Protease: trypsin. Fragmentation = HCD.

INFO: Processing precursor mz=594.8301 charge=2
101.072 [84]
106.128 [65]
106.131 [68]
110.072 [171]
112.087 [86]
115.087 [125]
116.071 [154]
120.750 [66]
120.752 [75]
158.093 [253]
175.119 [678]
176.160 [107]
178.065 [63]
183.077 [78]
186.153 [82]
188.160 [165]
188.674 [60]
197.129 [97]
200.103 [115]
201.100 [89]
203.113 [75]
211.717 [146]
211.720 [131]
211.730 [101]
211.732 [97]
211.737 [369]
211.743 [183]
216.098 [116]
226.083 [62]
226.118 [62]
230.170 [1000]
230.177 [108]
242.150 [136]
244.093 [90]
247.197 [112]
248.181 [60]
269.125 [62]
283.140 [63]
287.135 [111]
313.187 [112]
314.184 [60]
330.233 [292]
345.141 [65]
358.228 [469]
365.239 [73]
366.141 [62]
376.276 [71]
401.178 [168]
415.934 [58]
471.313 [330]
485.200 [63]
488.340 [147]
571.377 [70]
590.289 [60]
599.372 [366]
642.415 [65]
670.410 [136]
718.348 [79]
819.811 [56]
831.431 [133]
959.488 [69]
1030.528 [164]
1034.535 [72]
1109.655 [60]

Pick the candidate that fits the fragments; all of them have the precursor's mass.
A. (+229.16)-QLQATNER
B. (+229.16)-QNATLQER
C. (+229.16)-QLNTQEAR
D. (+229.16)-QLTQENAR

A = (+229.16)-QLQATNER.

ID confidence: 0.99
Peak annotations:
immonium Q	101.072
immonium R-17	112.087
y1-17	158.093
y1	175.119
whole tag	230.170
y2-17	287.135
internal-LQA	313.187
a1	330.233
internal-TNE	345.141
b1	358.228
y3-17	401.178
b2	471.313
a3	571.377
y5	590.289
b3	599.372
a4	642.415
b4	670.410
y6	718.348
y7	831.431